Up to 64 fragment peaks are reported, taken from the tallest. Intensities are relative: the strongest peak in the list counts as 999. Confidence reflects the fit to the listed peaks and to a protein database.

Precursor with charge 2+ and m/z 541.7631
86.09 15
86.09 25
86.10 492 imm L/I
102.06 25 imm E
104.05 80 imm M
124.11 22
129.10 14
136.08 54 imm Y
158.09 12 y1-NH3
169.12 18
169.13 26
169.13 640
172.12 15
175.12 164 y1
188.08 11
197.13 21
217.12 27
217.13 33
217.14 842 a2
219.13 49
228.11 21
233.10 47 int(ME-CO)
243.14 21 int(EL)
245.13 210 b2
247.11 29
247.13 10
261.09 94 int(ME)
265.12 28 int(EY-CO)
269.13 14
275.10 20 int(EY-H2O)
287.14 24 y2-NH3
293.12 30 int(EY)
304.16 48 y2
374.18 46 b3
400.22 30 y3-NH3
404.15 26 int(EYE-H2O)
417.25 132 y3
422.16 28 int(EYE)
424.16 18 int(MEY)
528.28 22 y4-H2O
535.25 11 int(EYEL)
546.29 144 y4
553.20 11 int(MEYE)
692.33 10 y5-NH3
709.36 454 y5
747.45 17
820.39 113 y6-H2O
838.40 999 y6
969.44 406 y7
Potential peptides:
1. IMEYELER: very strong
Modifications: none | Formula: C47H75N11O16S | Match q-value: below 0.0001 | Precursor neutral mass: 1081.512 Da

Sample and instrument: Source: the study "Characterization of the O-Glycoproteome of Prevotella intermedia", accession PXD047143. Origin (species): Prevotella intermedia ATCC 25611 = DSM 20706. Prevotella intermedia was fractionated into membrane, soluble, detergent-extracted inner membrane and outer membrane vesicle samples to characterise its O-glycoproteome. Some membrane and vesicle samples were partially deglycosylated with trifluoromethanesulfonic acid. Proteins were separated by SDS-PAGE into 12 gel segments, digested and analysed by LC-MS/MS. The sample: strain: ATCC 25611. Proteins were proteolysed with trypsin. Note that the instrument was Orbitrap Fusion Lumos.